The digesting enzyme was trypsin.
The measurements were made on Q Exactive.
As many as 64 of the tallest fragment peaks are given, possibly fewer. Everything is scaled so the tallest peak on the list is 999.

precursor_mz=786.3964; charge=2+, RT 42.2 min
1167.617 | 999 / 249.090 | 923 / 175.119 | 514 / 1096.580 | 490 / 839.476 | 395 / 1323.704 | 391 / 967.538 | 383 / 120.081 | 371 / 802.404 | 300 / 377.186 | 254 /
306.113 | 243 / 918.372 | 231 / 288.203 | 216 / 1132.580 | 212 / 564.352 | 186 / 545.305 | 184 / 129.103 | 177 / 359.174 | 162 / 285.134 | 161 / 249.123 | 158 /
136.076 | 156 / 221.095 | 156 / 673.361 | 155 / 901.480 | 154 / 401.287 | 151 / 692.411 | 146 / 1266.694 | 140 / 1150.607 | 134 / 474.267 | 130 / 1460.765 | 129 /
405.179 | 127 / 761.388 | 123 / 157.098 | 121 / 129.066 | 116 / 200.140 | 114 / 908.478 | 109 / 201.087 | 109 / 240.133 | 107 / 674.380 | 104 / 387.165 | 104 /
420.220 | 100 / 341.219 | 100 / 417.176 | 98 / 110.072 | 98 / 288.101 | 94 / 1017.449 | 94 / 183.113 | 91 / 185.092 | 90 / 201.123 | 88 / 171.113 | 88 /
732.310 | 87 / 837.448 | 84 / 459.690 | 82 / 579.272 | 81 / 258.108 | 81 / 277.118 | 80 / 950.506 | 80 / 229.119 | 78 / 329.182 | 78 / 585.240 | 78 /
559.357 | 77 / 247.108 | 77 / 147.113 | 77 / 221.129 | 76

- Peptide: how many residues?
  13 residues long.

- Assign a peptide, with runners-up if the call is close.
  M[+15.9949]TGVAEQFQYILR
Estimated probability: 99%

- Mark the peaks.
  [(120.08, "immonium F"), (129.10, "int. GV-CO"), (136.08, "immonium Y"), (157.10, "int. GV"), (171.11, "int. VA"), (175.12, "y1"), (185.09, "b2-CH4SO"), (201.09, "int. AE"), (221.10, "a2"), (249.09, "b2"), (258.11, "int. EQ"), (288.10, "b3-H2O"), (288.20, "y2"), (306.11, "b3"), (329.18, "int. TGVA"), (377.19, "a4"), (401.29, "y3"), (405.18, "b4"), (564.35, "y4"), (692.41, "y5"), (839.48, "y6"), (950.51, "y7-NH3"), (967.54, "y7"), (1096.58, "y8"), (1167.62, "y9"), (1266.69, "y10"), (1323.70, "y11")]

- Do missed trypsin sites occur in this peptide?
  No.

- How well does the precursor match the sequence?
  Calculation gives m/z 786.3980, hence an error of -2.0 ppm.

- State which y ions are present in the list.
  y1, y2, y3, y4, y5, y6, y7, y8, y9, y10 and y11.